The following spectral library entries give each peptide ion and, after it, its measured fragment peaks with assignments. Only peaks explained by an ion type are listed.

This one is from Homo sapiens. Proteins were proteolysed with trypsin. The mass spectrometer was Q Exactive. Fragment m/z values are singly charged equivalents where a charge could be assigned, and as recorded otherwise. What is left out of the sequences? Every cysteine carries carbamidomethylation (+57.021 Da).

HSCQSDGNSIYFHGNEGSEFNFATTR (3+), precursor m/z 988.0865
[225.0978,0.587] "b2"
[285.1319,0.042] "internal FH"
[377.2125,0.044] "y3"
[385.1277,0.054] "b3"
[487.1772,0.041] "b9^2+"
[513.1878,0.041] "b4"
[595.3177,0.044] "y5"
[715.2475,0.100] "b6"
[795.8225,0.056] "b14^2+"
[856.4303,0.045] "y7"
[955.3297,0.082] "b9-18"
[973.3578,0.110] "b9"
[982.0854,0.323] "parent-18^3+"
[1068.4125,0.062] "b10-18"
[1086.4214,0.154] "b10"
[1129.5328,0.304] "y10"
[1249.4952,0.200] "b11"
[1258.5542,0.126] "y11"
[1281.0520,0.044] "y23-17^2+"
[1361.0739,0.053] "y24-17^2+"
[1361.5685,0.120] "y24-17^2+ isotope"
[1372.6108,0.164] "y12"
[1396.5676,0.271] "b12"
[1404.5895,0.057] "y25-17^2+"
[1429.6346,1.000] "y13"
[1533.6182,0.191] "b13"
[1566.6857,0.780] "y14"
[1713.7599,0.118] "y15"
[1876.8315,0.166] "y16"
[2248.0073,0.188] "y20"
[2738.1404,0.529] "y24"
[2825.1914,0.435] "y25"
Assignment confidence: very strong